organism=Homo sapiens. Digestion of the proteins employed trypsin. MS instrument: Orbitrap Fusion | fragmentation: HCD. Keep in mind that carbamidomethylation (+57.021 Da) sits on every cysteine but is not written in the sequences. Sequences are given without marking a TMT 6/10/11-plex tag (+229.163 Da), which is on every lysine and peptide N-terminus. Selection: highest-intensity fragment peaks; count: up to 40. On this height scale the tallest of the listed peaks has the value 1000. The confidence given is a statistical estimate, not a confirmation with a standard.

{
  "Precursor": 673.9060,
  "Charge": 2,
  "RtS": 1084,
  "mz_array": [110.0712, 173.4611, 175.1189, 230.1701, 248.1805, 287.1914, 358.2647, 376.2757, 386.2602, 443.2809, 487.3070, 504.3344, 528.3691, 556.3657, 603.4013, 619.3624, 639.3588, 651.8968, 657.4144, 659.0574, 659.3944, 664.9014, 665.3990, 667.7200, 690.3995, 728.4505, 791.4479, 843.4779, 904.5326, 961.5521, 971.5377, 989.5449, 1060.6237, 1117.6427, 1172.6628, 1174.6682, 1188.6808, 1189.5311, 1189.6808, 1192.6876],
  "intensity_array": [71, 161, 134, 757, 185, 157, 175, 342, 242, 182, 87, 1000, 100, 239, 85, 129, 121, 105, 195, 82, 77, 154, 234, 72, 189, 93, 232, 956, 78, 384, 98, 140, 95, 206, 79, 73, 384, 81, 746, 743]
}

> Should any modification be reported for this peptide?
No, nothing to report.

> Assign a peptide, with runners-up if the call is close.
GVGLTADQK - firm

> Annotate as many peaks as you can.
y2 = 504.3344, b7 = 843.4779, tag ion = 230.1701, y7 = 961.5521, y1 = 376.2757, b2 = 386.2602, b4 = 556.3657, prec-NH3²⁺ = 665.3990, y5 = 791.4479, b5 = 657.4144, y4 = 690.3995, b3 = 443.2809, a2 = 358.2647, b1 = 287.1914, prec-H2O²⁺ = 664.9014, y3 = 619.3624, a4 = 528.3691, b8 = 971.5377, y8 = 1060.6237, b6 = 728.4505, y2-NH3 = 487.3070, y6 = 904.5326

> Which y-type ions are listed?
y1, y2, y3, y4, y5, y6, y7 and y8.

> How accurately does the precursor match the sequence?
That is an error of +0.3 ppm, since the calculated m/z is 673.9058.